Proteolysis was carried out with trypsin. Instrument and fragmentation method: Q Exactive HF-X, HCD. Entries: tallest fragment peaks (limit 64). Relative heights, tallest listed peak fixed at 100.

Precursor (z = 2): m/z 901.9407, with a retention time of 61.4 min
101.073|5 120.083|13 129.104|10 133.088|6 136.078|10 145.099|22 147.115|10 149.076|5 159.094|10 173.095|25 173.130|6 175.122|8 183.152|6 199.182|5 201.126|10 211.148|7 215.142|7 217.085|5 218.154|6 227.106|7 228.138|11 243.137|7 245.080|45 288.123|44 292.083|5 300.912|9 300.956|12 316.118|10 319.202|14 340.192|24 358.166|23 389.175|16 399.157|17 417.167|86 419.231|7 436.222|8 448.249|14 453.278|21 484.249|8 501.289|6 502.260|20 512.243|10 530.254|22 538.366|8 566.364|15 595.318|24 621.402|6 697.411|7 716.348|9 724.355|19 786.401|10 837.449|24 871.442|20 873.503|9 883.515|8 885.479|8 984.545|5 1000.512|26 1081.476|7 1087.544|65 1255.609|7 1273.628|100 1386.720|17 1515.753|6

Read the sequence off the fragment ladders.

Charge 2+ and m/z 901.9407 put the neutral mass of the precursor at 1801.867 Da.

y ladder from the C-terminus, baseline water + proton = 19.018:
y1 147.115: +128.097 = K
y2 218.154: +71.039 = A
y3 319.202: +101.048 = T
y4 448.249: +129.047 = E
y5 595.318: +147.069 = F
y6 724.355: +129.037 = E
y7 837.449: +113.094 = L/I
y8 1000.512: +163.063 = Y
y9 1087.544: +87.032 = S
y10 1273.628: +186.084 = W
y11 1386.720: +113.092 = L/I
y12 1515.753: +129.033 = E
Interval from the last y ion to the full peptide (MH+): 287.12 = a gap that fits T + W (order open)

b-ion series, N-terminus onward, starting at 1.007 (a proton):
b2 173.095: +172.088 = a gap that fits A + T (order open)
b3 288.123: +115.028 = D
b4 417.167: +129.044 = E
b5 530.254: +113.087 = L/I

Reading, N- to C-terminus: [172.088 Da]DELWSYLEFETAK (unresolved stretches are given as masses). L is written for L/I.

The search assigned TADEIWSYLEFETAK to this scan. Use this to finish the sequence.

172.088 = TA (calculated 172.085)
Peptide mass: 1801.841 Da (calculated).

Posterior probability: 99%
Peak assignments: 120.083 = immonium F, 129.104 = y1-18, 136.078 = immonium Y, 145.099 = a2, 147.115 = y1, 159.094 = immonium W, 173.095 = b2, 201.126 = y2-17, 215.142 = internal-EI-28, 217.085 = internal-DE-28, 218.154 = y2, 243.137 = internal-EI, 245.080 = internal-DE, 288.123 = b3, 316.118 = internal-ADE, 319.202 = y3, 358.166 = internal-DEI, 389.175 = a4, 399.157 = b4-18, 417.167 = b4, 419.231 = y7^2, 448.249 = y4, 502.260 = a5, 512.243 = b5-18, 530.254 = b5, 595.318 = y5, 724.355 = y6, 837.449 = y7, 1000.512 = y8, 1087.544 = y9, 1255.609 = y10-18, 1273.628 = y10, 1386.720 = y11, 1515.753 = y12